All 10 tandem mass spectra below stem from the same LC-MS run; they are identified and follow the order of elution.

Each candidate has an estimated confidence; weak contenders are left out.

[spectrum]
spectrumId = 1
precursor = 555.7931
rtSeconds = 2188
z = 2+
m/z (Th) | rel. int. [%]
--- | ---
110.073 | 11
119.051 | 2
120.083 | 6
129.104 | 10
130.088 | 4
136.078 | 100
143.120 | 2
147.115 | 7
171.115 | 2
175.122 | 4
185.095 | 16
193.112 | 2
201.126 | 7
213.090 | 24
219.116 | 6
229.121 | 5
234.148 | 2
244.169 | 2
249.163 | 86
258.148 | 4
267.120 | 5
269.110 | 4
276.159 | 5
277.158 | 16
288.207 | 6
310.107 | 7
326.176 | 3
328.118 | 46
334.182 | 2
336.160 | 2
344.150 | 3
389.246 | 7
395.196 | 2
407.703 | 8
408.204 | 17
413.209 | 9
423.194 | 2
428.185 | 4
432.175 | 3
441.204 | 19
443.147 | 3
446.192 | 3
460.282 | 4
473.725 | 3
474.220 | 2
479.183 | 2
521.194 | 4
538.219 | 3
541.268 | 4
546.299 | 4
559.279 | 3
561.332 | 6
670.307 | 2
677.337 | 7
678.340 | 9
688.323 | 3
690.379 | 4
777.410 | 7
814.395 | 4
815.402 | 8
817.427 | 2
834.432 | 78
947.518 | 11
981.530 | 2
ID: YLGSETALEK, 0.99
Formula: C49H79N11O18
Precursor mass error: +10.1 ppm
Species: Carnobacterium maltaromaticum
Matched peaks: 129.104 (y1-H2O); 130.088 (y1-NH3); 136.078 (imm(Y)); 143.120 (LG-CO internal); 147.115 (y1); 171.115 (LG internal); 249.163 (a2); 258.148 (y2-H2O); 276.159 (y2); 277.158 (b2); 334.182 (b3); 389.246 (y3); 460.282 (y4); 561.332 (y5); 690.379 (y6); 777.410 (y7); 817.427 (b8-H2O); 834.432 (y8); 947.518 (y9)
Looks chimeric with: YMHMEELR/2 at m/z 554.76, with 175.122 (y1); 288.207 (y2); 432.175 (b3); 546.299 (y4); 677.337 (y5); 814.395 (y6)

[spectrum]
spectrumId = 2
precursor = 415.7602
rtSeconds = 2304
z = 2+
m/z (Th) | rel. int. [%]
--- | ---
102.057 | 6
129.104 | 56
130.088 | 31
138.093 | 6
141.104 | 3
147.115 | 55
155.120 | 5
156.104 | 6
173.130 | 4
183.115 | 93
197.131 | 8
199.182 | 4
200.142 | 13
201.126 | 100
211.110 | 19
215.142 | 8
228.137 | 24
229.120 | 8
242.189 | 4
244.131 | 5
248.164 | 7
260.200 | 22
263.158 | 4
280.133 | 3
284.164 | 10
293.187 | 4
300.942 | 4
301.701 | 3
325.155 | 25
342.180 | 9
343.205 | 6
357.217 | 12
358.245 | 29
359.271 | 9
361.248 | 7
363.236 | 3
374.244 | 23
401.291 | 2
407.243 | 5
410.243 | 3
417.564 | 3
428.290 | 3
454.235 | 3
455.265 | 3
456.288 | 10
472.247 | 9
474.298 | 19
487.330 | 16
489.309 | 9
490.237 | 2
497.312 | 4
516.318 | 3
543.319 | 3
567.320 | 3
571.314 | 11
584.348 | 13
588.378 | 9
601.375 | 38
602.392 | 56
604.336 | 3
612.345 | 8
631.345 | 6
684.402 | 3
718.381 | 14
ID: DIKDVLK, 0.99
Formula: C37H67N9O12
Precursor mass error: +18.0 ppm
Matched peaks: 129.104 (y1-H2O); 130.088 (y1-NH3); 147.115 (y1); 201.126 (a2); 211.110 (b2-H2O); 229.120 (b2); 242.189 (y2-H2O); 244.131 (KD internal); 260.200 (y2); 293.187 (y5-NH3²⁺); 301.701 (y5²⁺); 343.205 (KDV internal); 357.217 (b3); 358.245 (y6²⁺); 359.271 (y3); 407.243 (precursor-NH3²⁺); 454.235 (b4-H2O); 456.288 (y4-H2O); 472.247 (b4); 474.298 (y4); 543.319 (a5); 571.314 (b5); 602.392 (y5); 684.402 (b6)
Looks chimeric with: ISDDIIR/2 at m/z 416.24, with 401.291 (y3); 516.318 (y4); 631.345 (y5); 718.381 (y6)

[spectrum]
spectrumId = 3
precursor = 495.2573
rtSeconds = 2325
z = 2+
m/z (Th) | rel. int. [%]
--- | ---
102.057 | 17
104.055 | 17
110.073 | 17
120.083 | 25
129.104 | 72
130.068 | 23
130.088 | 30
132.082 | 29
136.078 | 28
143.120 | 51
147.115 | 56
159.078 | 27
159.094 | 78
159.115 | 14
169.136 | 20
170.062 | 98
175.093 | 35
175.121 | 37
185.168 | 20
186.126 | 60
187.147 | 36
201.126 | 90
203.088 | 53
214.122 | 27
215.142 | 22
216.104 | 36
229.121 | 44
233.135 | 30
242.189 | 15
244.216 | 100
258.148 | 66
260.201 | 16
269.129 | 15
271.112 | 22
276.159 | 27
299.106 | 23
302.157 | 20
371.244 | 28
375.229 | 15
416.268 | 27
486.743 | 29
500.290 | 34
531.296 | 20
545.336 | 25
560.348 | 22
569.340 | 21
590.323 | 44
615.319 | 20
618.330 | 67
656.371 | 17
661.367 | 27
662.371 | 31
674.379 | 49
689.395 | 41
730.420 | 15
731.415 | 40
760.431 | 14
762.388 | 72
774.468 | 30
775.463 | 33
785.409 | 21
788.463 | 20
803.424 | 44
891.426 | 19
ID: WEEGLVEK, 0.99
Formula: C45H68N10O15
Precursor mass error: +13.6 ppm
Species: Carnobacterium maltaromaticum
Matched peaks: 102.057 (imm(E)); 129.104 (y1-H2O); 130.088 (y1-NH3); 147.115 (y1); 159.094 (imm(W)); 258.148 (y2-H2O); 276.159 (y2); 375.229 (y3); 486.743 (precursor-NH3²⁺); 545.336 (y5); 656.371 (y6-H2O); 674.379 (y6); 785.409 (y7-H2O); 803.424 (y7)
Looks chimeric with: VEFDEPVR/2 at m/z 495.76, with 175.121 (y1); 229.121 (b2); 371.244 (y3); 500.290 (y4); 615.319 (y5); 762.388 (y6); 891.426 (y7)

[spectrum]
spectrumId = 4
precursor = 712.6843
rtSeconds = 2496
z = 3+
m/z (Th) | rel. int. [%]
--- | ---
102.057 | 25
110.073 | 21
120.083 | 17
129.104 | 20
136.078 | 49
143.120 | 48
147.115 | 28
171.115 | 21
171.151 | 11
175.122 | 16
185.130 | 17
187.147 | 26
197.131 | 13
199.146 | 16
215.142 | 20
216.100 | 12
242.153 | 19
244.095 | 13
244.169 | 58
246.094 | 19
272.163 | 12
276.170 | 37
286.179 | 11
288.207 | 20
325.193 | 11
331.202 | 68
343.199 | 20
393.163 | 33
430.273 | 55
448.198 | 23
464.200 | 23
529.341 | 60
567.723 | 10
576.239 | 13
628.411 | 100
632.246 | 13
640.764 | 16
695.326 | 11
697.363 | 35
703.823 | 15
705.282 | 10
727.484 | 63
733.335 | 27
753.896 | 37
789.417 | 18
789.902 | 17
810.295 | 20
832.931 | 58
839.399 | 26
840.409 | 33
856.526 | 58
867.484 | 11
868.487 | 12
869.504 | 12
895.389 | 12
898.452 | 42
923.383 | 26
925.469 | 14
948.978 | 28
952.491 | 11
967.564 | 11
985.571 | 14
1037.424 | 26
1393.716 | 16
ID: YYHEC[Carbamidomethyl]GLNNEEVVVVSPK, 0.99
Formula: C94H142N24O31S
Precursor mass error: +14.8 ppm
Species: Carnobacterium maltaromaticum
Matched peaks: 102.057 (imm(E)); 110.073 (imm(H)); 129.104 (y1-H2O); 136.078 (imm(Y)); 143.120 (GL-CO internal); 147.115 (y1); 171.115 (GL internal); 171.151 (VV-CO internal); 199.146 (VV internal); 216.100 (NE-CO internal); 244.095 (NE internal); 244.169 (y2); 286.179 (VVS internal); 331.202 (y3); 430.273 (y4); 464.200 (b3); 529.341 (y5); 567.723 (b9-NH3²⁺); 576.239 (b9²⁺); 628.411 (y6); 632.246 (b10-NH3²⁺); 640.764 (b10²⁺); 705.282 (b11²⁺); 727.484 (y7); 810.295 (b6); 856.526 (y8); 895.389 (a7); 923.383 (b7); 967.564 (y9-H2O); 985.571 (y9); 1037.424 (b8)

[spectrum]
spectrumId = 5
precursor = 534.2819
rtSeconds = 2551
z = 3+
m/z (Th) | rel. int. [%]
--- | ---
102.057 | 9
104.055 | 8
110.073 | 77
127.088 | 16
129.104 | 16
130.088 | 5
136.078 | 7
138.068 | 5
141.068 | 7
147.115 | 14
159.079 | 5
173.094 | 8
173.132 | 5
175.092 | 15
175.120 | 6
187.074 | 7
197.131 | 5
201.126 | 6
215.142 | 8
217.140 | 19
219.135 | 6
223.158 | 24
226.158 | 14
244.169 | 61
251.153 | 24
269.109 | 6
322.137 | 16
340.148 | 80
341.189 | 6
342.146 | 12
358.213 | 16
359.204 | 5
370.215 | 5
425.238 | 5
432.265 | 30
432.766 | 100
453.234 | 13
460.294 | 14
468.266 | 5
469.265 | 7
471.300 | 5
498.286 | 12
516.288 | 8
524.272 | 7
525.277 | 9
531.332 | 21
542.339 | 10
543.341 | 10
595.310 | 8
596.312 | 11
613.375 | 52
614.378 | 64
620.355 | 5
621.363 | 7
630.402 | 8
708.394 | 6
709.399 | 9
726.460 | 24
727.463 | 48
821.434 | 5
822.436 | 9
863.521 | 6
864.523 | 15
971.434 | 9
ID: ADGYGHGALEVATIAR, 0.90
Formula: C69H109N21O23
Precursor mass error: +14.6 ppm
Species: Carnobacterium maltaromaticum
Matched peaks: 102.057 (imm(E)); 110.073 (imm(H)); 136.078 (imm(Y)); 159.079 (a2); 175.120 (y1); 187.074 (b2); 460.294 (y4); 531.332 (y5); 613.375 (y6-NH3); 630.402 (y6); 971.434 (b10)

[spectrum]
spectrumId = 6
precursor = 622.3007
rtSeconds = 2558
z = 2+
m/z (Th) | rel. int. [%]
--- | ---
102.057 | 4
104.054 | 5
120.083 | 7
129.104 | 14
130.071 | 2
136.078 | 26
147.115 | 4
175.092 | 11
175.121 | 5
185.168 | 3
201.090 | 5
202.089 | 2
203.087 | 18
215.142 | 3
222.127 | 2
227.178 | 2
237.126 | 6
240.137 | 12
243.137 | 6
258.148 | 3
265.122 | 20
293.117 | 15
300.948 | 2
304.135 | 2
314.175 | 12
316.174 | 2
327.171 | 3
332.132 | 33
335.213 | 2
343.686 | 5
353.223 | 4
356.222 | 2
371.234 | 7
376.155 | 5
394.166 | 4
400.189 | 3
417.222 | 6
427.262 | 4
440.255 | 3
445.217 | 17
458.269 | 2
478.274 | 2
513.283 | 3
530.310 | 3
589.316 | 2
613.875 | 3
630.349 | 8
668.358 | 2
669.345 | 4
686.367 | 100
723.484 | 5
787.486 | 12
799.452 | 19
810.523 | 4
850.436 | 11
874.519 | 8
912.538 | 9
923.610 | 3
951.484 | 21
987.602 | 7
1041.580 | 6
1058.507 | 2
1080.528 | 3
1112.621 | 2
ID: YETYGPNLMR, 0.99
Formula: C55H82N14O17S
Precursor mass error: +13.3 ppm
Species: Carnobacterium maltaromaticum
Matched peaks: 102.057 (imm(E)); 104.054 (imm(M)); 136.078 (imm(Y)); 175.121 (y1); 265.122 (a2); 293.117 (b2); 376.155 (b3-H2O); 394.166 (b3); 630.349 (y5); 850.436 (y7); 951.484 (y8); 1080.528 (y9)
Looks chimeric with: MAELLPTQANR/2 at m/z 622.33, with 203.087 (b2); 332.132 (b3); 445.217 (b4); 589.316 (y5); 686.367 (y6); 799.452 (y7); 912.538 (y8); 1041.580 (y9); 1112.621 (y10)

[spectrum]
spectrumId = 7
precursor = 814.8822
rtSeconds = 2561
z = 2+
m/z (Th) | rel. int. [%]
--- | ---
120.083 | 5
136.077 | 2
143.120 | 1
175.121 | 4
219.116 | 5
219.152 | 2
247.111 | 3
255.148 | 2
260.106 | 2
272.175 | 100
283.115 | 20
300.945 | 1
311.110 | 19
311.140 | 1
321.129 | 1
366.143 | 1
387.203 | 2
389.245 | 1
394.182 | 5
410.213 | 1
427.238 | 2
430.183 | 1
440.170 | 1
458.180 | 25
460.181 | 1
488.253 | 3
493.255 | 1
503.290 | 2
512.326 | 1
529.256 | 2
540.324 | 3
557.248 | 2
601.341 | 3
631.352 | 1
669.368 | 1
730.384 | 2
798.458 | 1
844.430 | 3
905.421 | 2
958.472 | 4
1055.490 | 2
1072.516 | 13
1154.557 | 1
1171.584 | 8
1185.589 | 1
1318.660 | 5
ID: M[Oxidation]YFVNNNEITDPR, 0.99
Formula: C70H105N19O24S
Precursor mass error: +12.1 ppm
Species: Carnobacterium maltaromaticum
Matched peaks: 120.083 (imm(F)); 136.077 (imm(Y)); 175.121 (y1); 247.111 (b2-CH4SO); 255.148 (y2-NH3); 272.175 (y2); 283.115 (a2); 311.110 (b2); 387.203 (y3); 394.182 (b3-CH4SO); 410.213 (YFV internal); 430.183 (a3); 440.170 (b3-H2O); 458.180 (b3); 488.253 (y4); 493.255 (b4-CH4SO); 529.256 (a4); 557.248 (b4); 601.341 (y5); 730.384 (y6); 844.430 (y7); 958.472 (y8); 1055.490 (y9-NH3); 1072.516 (y9); 1154.557 (y10-NH3); 1171.584 (y10); 1318.660 (y11)

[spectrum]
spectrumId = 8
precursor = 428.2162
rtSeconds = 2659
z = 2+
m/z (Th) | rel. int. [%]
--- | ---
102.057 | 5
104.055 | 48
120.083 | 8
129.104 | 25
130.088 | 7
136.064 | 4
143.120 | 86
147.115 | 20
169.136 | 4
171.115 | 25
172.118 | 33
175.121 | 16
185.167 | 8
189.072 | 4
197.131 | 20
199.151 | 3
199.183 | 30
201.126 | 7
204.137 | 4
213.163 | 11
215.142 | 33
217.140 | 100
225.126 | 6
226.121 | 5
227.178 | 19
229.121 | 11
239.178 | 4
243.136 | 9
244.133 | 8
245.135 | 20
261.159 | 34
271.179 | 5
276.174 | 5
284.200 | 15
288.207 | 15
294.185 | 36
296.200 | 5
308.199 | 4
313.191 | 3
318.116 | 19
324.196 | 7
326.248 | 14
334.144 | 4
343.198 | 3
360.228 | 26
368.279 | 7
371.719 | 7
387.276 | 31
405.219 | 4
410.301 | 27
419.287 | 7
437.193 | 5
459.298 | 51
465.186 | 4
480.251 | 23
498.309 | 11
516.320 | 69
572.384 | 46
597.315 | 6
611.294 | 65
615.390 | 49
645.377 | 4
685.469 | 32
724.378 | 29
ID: MLMGEFK, 0.99
Formula: C38H62N8O10S2
Precursor mass error: +17.3 ppm
Matched peaks: 102.057 (imm(E)); 104.055 (imm(M)); 120.083 (imm(F)); 129.104 (y1-H2O); 130.088 (y1-NH3); 147.115 (y1); 217.140 (a2); 245.135 (b2); 276.174 (y2-H2O); 294.185 (y2); 318.116 (MGE internal); 334.144 (GEF internal); 405.219 (y3-H2O); 465.186 (MGEF internal); 480.251 (y4); 611.294 (y5); 724.378 (y6)

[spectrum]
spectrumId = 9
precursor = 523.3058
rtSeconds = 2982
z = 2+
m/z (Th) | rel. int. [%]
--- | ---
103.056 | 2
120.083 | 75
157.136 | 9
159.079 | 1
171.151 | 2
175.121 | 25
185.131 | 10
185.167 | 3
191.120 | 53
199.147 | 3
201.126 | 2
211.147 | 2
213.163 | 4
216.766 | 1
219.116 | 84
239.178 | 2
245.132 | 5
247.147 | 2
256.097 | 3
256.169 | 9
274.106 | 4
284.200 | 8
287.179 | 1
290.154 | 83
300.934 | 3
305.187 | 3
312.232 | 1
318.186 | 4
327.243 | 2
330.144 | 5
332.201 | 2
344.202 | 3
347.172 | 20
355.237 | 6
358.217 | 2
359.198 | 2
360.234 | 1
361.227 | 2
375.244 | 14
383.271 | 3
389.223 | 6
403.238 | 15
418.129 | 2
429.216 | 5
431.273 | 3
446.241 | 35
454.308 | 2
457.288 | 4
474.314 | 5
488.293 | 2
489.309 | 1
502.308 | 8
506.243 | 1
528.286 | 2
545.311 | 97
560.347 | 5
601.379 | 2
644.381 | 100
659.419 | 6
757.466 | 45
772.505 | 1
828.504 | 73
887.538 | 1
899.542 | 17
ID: ASDIVAAITGK, 0.90
Formula: C45H80N12O16
Precursor mass error: +14.8 ppm
Species: Carnobacterium maltaromaticum
Matched peaks: 159.079 (b2); 256.097 (b3-H2O); 274.106 (b3); 287.179 (y3-H2O); 305.187 (y3); 489.309 (y5); 560.347 (y6); 659.419 (y7); 772.505 (y8); 887.538 (y9)
Looks chimeric with: FAALVVVGDR/2 at m/z 523.81, with 175.121 (y1); 219.116 (b2); 290.154 (b3); 347.172 (y3); 403.238 (b4); 446.241 (y4); 502.308 (b5); 545.311 (y5); 601.379 (b6); 644.381 (y6); 757.466 (y7); 828.504 (y8); 899.542 (y9)

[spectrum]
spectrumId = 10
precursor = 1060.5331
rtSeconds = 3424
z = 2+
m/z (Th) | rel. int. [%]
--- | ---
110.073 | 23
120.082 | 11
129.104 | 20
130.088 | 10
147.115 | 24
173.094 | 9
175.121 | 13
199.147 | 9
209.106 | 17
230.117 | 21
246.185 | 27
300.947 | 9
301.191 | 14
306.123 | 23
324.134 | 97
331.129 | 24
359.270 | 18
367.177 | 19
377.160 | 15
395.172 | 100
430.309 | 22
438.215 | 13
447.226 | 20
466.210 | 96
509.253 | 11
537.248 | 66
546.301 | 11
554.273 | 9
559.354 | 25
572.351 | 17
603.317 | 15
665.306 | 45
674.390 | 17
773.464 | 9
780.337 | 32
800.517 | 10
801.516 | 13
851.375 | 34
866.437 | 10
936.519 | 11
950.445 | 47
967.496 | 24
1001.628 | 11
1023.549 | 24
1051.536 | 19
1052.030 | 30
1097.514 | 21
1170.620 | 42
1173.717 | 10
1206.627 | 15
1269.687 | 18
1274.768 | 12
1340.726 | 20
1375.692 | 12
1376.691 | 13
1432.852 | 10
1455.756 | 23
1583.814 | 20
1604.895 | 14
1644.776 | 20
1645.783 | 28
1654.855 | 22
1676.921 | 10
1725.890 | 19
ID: ADHAAAQDAVFSYVDEALVK, 0.99
Formula: C94H142N24O32
Precursor mass error: +13.9 ppm
Species: Carnobacterium maltaromaticum
Matched peaks: 110.073 (imm(H)); 120.082 (imm(F)); 129.104 (y1-H2O); 130.088 (y1-NH3); 147.115 (y1); 209.106 (HA internal); 246.185 (y2); 306.123 (b3-H2O); 324.134 (b3); 359.270 (y3); 367.177 (a4); 377.160 (b4-H2O); 395.172 (b4); 430.309 (y4); 438.215 (a5); 466.210 (b5); 509.253 (a6); 537.248 (b6); 559.354 (y5); 665.306 (b7); 780.337 (b8); 851.375 (b9); 936.519 (y8); 950.445 (b10); 967.496 (y18²⁺); 1023.549 (y9); 1051.536 (precursor-H2O²⁺); 1052.030 (precursor-H2O²⁺ isotope); 1097.514 (b11); 1170.620 (y10); 1269.687 (y11); 1340.726 (y12); 1455.756 (y13); 1583.814 (y14); 1654.855 (y15); 1725.890 (y16)

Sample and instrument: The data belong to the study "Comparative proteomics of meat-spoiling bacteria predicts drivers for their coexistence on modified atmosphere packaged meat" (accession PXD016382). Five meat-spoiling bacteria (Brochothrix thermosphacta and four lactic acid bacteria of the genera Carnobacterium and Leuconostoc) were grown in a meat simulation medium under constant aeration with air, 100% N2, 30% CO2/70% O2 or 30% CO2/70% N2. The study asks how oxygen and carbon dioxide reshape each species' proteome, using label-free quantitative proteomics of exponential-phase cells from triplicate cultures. The sample: material: bacterial cells; medium: meat simulation medium; time: exponential growth phase. Protein cleavage by trypsin. The instrument was Q Exactive HF-X, and the fragmentation method was HCD.